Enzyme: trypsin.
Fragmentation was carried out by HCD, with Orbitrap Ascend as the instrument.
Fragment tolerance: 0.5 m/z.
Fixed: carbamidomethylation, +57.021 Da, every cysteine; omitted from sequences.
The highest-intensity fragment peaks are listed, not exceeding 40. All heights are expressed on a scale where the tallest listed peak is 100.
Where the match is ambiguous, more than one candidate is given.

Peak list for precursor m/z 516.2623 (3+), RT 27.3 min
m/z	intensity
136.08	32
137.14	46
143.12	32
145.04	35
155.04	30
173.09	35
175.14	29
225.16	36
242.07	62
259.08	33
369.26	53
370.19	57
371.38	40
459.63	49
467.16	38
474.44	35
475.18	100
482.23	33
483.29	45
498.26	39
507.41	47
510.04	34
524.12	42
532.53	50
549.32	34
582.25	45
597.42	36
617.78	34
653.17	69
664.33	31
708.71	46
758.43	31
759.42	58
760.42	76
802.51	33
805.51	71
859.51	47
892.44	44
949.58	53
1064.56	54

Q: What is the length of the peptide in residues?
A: Residue count: 14.

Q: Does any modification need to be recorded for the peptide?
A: Yes. Modification list: a heavy SILAC label on K11 and a heavy SILAC label on K12.

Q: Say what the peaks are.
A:
- 549.32: y4
- 664.33: y5
- 892.44: y7
- 949.58: y8
- 475.18: y8²⁺
- 1064.56: y9
- 582.25: y10²⁺
- 617.78: y11²⁺
- 653.17: y12²⁺
- 242.07: b2
- 483.29: b5

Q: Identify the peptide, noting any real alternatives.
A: LQAAVDGPMDK[+8.0142]K[+8.0142]EE [0.99]

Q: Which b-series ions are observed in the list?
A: b2 and b5.

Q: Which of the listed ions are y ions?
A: y4, y5, y7, y8, y9, y10, y11 and y12.

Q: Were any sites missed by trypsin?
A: It has none.

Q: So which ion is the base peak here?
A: mz=475.18; ion=y8²⁺; description=the last 8 residues (GPMDKKEE), charge 2+